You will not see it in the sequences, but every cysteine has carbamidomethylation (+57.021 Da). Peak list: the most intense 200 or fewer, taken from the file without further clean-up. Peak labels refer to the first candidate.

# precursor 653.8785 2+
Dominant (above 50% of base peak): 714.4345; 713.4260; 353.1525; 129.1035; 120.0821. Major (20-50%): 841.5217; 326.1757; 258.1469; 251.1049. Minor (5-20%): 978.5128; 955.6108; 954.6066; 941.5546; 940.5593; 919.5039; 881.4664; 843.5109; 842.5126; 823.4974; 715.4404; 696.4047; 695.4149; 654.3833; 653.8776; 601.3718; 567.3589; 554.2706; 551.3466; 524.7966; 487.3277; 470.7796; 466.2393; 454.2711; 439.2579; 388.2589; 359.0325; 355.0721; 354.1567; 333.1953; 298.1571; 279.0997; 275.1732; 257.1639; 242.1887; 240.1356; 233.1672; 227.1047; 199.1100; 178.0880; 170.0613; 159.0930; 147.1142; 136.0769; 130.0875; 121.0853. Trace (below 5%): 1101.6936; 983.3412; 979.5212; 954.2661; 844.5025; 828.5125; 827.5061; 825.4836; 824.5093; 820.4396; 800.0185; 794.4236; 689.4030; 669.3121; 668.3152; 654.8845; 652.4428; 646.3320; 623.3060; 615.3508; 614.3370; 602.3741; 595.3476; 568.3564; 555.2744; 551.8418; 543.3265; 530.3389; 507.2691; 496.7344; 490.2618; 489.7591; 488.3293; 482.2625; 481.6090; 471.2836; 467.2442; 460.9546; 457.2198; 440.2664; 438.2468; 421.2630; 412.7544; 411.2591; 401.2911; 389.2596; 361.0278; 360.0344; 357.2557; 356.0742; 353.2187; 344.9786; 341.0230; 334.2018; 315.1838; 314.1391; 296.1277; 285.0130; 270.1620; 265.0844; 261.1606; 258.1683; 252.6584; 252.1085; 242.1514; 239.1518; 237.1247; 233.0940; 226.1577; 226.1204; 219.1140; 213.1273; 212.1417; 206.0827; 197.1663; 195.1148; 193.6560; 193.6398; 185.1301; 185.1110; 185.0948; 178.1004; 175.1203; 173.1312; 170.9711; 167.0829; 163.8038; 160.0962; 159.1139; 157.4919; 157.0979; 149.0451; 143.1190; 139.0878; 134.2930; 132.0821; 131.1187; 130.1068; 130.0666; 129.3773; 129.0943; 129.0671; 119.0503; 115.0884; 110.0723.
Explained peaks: F immonium (120.0821) | F immonium iso1 (121.0853) | y1-H2O (129.1035) | y1-NH3 (130.0875) | Y immonium (136.0769) | y1 (147.1142) | a1 (178.0880) | internal-PE-CO (199.1100) | b1 (206.0827) | internal-KP (226.1577) | internal-PE (227.1047) | internal-FL-CO (233.1672) | internal-LQ (242.1514) | internal-LK (242.1887) | y2-H2O (257.1639) | y2-NH3 (258.1469) | y2-H2O iso1 (258.1683) | internal-FL (261.1606) | y2 (275.1732) | internal-PEV (326.1757) | b2 (353.1525) | b2 iso1 (354.1567) | y3 (388.2589) | internal-FLK (389.2596) | y7-NH3++ (412.7544) | y7++ (421.2630) | a3 (438.2468) | internal-PEVL (439.2579) | internal-KPEV (454.2711) | b3 (466.2393) | b3 iso1 (467.2442) | y4 (487.3277) | y4 iso1 (488.3293) | y9++ (551.3466) | p++ (653.8776) | p++ iso1 (654.3833) | p++ iso2 (654.8845) | y6-H2O (695.4149) | y6-NH3 (696.4047) | y6 (713.4260) | y6 iso1 (714.4345) | y6 iso2 (715.4404) | y7 (841.5217) | b7 (919.5039) | y8 (954.6066) | y8 iso1 (955.6108)
Suggested sequence: (+42.01)-YFLKPEVLQK (confidence 0.99)
Modified residues: acetylation on the N-terminus | Theoretical neutral mass: 1305.7333 Da | Error: +7.0 ppm | Intensity explained: 67% | Bonds covered: 8 of 9 | Protein: Neutral cholesterol ester hydrolase 1 (NCEH1, Q6PIU2) | Residues: 168-177 | Neutral mass: 1305.742 Da | Stretches of unproven order: P5-E6

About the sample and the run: The sample was prepared from Homo sapiens. Digestion enzyme: trypsin. Note that fragmentation was by HCD.